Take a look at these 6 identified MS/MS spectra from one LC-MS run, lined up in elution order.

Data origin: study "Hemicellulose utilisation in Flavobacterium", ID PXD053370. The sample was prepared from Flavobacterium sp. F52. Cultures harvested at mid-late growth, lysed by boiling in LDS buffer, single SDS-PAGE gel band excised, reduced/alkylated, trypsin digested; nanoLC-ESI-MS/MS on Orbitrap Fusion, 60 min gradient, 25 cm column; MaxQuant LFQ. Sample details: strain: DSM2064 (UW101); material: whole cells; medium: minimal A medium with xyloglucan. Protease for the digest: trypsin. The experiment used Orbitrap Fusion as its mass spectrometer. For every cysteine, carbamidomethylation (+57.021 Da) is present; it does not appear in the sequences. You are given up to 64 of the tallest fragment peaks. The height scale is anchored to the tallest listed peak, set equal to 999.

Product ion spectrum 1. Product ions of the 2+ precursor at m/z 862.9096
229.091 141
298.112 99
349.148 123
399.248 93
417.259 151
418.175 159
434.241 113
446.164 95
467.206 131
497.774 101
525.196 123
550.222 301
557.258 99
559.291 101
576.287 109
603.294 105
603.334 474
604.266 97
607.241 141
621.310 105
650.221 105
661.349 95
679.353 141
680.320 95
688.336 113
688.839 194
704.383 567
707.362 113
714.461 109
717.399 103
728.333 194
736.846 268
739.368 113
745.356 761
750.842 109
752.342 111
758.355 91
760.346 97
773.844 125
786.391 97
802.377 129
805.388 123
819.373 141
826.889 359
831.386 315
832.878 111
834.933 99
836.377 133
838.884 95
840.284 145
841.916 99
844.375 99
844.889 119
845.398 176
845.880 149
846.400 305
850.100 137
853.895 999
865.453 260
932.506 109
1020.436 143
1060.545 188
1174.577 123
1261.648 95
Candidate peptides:
1. AYNNSGGENITWNRK at M+1: 90%
Formula: C73H110N24O25; Explained intensity: 48%
Fragment matches:
NN internal	229.09
b3	349.15
y3	417.26
b4-NH3	446.16
b5	550.22
y9++	559.29
y4	603.33
b6	607.24
y12++	688.34
y12++ isotope	688.84
y5	704.38
y13-NH3++	736.85
y13++	745.36
y14++	826.89
p-NH3++	853.90
b10	1020.44
y8	1060.55
y10	1174.58
y11	1261.65

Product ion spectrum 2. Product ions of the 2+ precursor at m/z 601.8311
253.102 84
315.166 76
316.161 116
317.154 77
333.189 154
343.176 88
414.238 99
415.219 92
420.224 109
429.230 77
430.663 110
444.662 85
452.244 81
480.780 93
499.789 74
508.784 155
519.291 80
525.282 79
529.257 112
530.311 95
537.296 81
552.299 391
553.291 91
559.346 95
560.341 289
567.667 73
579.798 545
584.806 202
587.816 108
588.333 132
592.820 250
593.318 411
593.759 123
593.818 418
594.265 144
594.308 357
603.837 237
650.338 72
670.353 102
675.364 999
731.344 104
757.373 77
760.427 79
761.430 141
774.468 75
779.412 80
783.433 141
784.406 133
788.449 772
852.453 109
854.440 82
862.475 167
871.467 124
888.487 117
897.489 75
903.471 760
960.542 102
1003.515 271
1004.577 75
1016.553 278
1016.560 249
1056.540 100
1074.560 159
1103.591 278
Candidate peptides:
1. KADQLNLSWK: 98%
Formula: C54H87N15O16; Precursor error: +1.8 ppm; Explained intensity: 25%
Fragment matches:
b3	315.17
y2-NH3	316.16
y2	333.19
y3	420.22
y9-NH3++	529.26
p-H2O++	592.82
p-NH3++	593.32
p-NH3++ isotope	593.82
b6	670.35
y6	760.43
b7	783.43
b8-H2O	852.45
y7-NH3	871.47
y7	888.49
y8	1003.52
b9	1056.54
y9	1074.56
Probable co-eluting peptide: VSLDLDGKLDK, 2+, precursor 601.83. Ions: b4 415.22, y5 560.34, y6 675.36, y7 788.45, y8 903.47, y9 1016.56, y10 1103.59

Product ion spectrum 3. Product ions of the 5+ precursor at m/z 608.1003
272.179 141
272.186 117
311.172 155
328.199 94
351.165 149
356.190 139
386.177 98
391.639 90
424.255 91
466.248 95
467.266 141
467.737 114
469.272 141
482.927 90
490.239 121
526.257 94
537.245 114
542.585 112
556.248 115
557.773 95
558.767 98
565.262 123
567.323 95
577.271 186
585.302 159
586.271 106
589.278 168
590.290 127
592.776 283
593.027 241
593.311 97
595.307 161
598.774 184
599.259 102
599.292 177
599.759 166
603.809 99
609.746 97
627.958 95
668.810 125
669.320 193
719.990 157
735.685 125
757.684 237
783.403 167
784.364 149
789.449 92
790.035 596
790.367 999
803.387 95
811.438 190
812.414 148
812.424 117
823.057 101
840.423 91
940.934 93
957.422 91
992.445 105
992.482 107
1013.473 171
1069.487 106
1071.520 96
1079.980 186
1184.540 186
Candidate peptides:
1. IAGNITVPLYDDRPVNHEEGFNEAHTK: 90%
Formula: C133H202N38O44; Precursor error: -2.8 ppm; Explained intensity: 29%
Fragment matches:
a4	328.20
b4	356.19
b5	469.27
y5	585.30
y18+++	719.99
y19+++	757.68
y20+++	790.04
y20+++ isotope	790.37
y21+++	823.06
y20++	1184.54

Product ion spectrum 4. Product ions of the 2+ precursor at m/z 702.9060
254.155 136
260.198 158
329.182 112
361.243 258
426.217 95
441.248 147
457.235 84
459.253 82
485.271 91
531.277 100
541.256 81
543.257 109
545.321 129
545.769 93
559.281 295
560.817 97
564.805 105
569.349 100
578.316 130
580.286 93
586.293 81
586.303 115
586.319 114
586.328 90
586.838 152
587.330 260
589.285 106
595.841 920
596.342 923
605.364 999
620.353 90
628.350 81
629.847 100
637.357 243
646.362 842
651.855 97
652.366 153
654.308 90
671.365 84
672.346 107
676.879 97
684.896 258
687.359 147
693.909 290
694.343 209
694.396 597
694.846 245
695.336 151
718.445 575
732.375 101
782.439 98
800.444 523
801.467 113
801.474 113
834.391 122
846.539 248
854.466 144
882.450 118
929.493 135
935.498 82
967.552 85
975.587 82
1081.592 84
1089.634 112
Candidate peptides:
1. LTTNEKLPFTLK: 99%
Formula: C65H109N15O19; Precursor error: -3.5 ppm; Explained intensity: 65%
Fragment matches:
y2	260.20
y3	361.24
NEKL internal	485.27
a5	531.28
b5-H2O	541.26
y9++	545.32
b5	559.28
b10-NH3++	564.81
y10-H2O++	586.84
y10-NH3++	587.33
y10++	595.84
y10++ isotope	596.34
y5	605.36
b11++	629.85
y11-H2O++	637.36
y11++	646.36
b6	687.36
p-H2O++	693.91
p-NH3++	694.40
y6	718.45
b7-H2O	782.44
b7	800.44
y7	846.54
y8	975.59
y9	1089.63

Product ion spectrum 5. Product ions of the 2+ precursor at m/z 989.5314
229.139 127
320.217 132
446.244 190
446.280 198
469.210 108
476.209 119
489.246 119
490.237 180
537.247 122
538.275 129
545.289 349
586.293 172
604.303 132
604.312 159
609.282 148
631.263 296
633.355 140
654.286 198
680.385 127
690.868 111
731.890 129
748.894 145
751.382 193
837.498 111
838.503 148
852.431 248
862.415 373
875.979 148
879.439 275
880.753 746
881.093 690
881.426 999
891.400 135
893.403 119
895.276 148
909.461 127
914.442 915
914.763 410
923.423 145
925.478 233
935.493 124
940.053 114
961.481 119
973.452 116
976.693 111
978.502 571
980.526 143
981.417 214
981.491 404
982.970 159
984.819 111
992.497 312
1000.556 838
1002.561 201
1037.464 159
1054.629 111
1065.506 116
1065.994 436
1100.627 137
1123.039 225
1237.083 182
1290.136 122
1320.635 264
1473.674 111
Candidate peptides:
1. KFAAGEFQVPCALIIGTR: 90%
Formula: C90H144N24O24S; Precursor error: -1.2 ppm; Explained intensity: 24%
Fragment matches:
y4	446.28
b10++	538.28
b6-H2O	586.29
b6	604.31
b11-H2O++	609.28
b7	751.38
b8-NH3	862.42
b8	879.44
y17++	925.48
b9-NH3	961.48
b9	978.50
p-H2O++	980.53
y9	1000.56

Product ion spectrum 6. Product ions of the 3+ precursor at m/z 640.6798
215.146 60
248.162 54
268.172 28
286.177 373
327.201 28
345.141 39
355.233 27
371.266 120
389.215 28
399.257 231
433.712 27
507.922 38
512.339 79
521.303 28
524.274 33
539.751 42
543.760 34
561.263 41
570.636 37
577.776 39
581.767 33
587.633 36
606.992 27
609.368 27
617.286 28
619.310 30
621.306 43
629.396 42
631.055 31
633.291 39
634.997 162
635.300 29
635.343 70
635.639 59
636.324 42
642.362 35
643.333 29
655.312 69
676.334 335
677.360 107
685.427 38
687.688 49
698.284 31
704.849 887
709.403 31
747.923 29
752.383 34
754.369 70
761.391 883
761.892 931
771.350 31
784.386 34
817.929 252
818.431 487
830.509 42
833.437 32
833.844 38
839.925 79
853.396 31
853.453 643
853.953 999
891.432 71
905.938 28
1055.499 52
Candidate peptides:
1. TLAIIGPSLYHVMFETK: 99%
Formula: C90H142N20O24S; Precursor error: -2.6 ppm; Explained intensity: 80%; Protein match: Iron-containing alcohol dehydrogenase (NU08_1747, A0A444W0Q6)
Fragment matches:
y2	248.16
b3	286.18
AIIG internal	355.23
a4	371.27
b4	399.26
b5	512.34
y4	524.27
y10-NH3++	619.31
p-NH3+++	635.00
y5	655.31
y11++	676.33
y12++	704.85
y13-H2O++	752.38
y6	754.37
y13++	761.39
y13++ isotope	761.89
y14++	817.93
y14++ isotope	818.43
y15++	853.45
y15++ isotope	853.95
y7	891.43